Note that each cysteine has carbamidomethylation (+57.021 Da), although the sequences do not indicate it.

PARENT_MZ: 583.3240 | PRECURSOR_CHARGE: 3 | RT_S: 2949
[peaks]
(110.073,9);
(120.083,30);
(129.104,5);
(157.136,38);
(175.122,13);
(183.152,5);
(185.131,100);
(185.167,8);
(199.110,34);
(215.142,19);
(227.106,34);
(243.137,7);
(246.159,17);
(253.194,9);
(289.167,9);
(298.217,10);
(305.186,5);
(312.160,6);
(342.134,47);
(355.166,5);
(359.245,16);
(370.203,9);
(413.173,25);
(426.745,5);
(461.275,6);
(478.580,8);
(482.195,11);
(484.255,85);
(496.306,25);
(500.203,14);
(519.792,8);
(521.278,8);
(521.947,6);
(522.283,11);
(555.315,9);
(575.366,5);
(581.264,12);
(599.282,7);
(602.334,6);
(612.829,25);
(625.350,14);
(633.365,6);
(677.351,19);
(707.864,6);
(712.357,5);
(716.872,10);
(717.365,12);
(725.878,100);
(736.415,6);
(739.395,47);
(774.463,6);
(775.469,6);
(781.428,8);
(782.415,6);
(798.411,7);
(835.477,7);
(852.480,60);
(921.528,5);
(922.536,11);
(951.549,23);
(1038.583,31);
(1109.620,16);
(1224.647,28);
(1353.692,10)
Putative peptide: LAIPEDASVLNEHLAR
Reliability: 99%
Modified residues: none
Molecular formula: C76H126N22O25
Calculated mass: 1746.9264 Da
Error: +13.6 ppm
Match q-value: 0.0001
From protein: DNA polymerase I (polA, A0AAW9K2K1)
Location: 443-458
Species: Carnobacterium maltaromaticum
Precursor neutral mass: 1746.950 Da
Order taken from the database: L1-A2
Fragment ions:
| m/z | ion |
|---|---|
| 110.073 | imm. H |
| 157.136 | a_2 |
| 175.122 | y_1 |
| 185.131 | b_2 |
| 199.110 | int. PE-CO |
| 227.106 | int. PE |
| 246.159 | y_2 |
| 298.217 | b_3 |
| 342.134 | int. PED |
| 359.245 | y_3 |
| 370.203 | y_6++ |
| 413.173 | int. PEDA |
| 426.745 | y_7++ |
| 484.255 | y_13+++ |
| 496.306 | y_4 |
| 500.203 | int. PEDAS |
| 519.792 | y_9++ |
| 521.947 | y_14+++ |
| 555.315 | y_10++ |
| 612.829 | y_11++ |
| 625.350 | y_5 |
| 677.351 | y_12++ |
| 716.872 | y_13-H2O++ |
| 717.365 | y_13-NH3++ |
| 725.878 | y_13++ |
| 739.395 | y_6 |
| 782.415 | y_14++ |
| 852.480 | y_7 |
| 951.549 | y_8 |
| 1038.583 | y_9 |
| 1109.620 | y_10 |
| 1224.647 | y_11 |
| 1353.692 | y_12 |

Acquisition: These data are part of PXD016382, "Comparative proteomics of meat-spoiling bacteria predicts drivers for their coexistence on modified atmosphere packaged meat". Sample conditions: material: bacterial cells; medium: meat simulation medium; time: exponential growth phase. Proteins were digested with trypsin. Instrument: Q Exactive HF-X; fragmentation: HCD.